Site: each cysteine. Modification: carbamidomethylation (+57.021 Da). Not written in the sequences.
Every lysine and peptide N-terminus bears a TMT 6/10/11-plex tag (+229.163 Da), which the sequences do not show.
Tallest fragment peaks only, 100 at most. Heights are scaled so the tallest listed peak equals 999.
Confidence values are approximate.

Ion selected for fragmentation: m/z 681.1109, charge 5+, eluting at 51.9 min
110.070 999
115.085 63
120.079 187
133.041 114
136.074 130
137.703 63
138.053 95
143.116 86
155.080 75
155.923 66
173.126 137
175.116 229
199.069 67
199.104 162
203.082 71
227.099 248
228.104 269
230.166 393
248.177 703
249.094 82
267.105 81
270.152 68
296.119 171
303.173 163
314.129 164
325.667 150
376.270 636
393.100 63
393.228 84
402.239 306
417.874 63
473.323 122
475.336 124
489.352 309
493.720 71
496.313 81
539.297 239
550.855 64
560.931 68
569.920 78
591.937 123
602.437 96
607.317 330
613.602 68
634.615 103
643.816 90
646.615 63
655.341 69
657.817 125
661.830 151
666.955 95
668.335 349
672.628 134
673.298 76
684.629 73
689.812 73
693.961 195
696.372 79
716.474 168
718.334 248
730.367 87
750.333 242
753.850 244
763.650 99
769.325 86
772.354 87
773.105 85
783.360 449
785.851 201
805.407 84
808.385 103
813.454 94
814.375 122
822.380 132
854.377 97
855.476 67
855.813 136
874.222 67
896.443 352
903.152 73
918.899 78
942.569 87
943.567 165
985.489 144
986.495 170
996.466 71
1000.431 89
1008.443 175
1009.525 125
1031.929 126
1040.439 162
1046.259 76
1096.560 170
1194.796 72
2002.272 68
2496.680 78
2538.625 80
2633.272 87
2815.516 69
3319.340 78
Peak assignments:
ion	m/z
y1 +R	175.116
y2 +Q	303.173
y3 +V	402.239
y4 +H	539.297
y4²⁺	270.152
y5 +E	668.335
y6 +D	783.360
y7 +L	896.443
y8 +I	1009.525
y9 +S	1096.560
y11²⁺ +PE	661.830
y17³⁺	673.298
b1 +Y	393.228
b3 +VD	607.317
b11²⁺	750.333
b12²⁺ +A	785.851
b13²⁺ +H	854.377
b13³⁺	569.920
b14²⁺ +E	918.899
b16²⁺ +EN	1040.439
b16³⁺	693.961
b18³⁺ +PE	769.325
y5-H2O²⁺	325.667
b16-NH3²⁺	1031.929
internal PES-H2O	296.119
internal PES	314.129
Imm-H	110.070
Imm-C(cam)	133.041
Imm-Y	136.074
whole tag	230.166
Best candidate: YVDM[+15.9949]GCSGLRDAHEENPESILDEHVQR
Conf.: 99%
Other possibilities: n/a
Chemical formula: C138[13C]4H222N41[15N]O51S2
Calculated monoisotopic mass: 3400.5615 Da
Matched intensity: 43%
Bond coverage: 17 of 26
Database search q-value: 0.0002
Species: Mus musculus
Order not fixed by the main ion series: V2-D3, M4-R10, E15-N16, P17-E18

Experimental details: The sample was sourced from Mus musculus. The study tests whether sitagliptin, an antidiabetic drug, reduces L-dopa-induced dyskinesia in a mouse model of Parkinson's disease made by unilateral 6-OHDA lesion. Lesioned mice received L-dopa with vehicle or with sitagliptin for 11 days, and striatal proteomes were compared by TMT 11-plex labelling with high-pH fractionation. Recorded for this sample: run type: fraction series; material: striatum; mixed conditions: vehicle + L-dopa and sitagliptin + L-dopa; fraction: fraction 03. The proteins were cleaved with trypsin. Which instrument and fragmentation? Orbitrap Exploris 240 and HCD.